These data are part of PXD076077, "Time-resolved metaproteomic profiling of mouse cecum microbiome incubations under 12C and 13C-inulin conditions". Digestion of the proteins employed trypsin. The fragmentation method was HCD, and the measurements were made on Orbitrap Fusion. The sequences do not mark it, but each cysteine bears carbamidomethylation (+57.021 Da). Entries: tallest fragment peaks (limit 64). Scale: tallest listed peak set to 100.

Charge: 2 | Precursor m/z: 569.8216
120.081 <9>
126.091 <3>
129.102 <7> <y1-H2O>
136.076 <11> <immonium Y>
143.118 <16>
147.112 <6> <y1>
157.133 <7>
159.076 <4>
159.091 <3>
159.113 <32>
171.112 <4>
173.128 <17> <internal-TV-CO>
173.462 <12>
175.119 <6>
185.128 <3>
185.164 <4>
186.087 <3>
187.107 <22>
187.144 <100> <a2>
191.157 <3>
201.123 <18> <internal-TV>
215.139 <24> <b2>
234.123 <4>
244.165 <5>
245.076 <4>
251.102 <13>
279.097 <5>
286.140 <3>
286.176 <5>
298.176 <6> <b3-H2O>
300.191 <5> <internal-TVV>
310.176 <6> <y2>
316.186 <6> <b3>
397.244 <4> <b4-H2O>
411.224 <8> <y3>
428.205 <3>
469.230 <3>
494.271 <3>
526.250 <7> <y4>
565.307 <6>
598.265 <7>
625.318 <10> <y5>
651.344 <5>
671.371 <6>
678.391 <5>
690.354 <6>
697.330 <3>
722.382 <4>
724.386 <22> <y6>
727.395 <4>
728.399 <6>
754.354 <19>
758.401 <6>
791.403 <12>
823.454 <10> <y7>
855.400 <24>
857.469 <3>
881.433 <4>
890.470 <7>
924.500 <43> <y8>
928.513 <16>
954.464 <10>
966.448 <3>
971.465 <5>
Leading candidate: TITVVVDTYK
Probability correct: 0.99
Modifications: none | Error: +0.4 ppm
Probable second peptide in the scan: SVVTGVEM(ox)FR (2+, m/z 570.79): 175.119 y1, 187.107 b2, 286.176 b3, 598.265 y4, 697.330 y5, 754.354 y6, 855.400 y7, 954.464 y8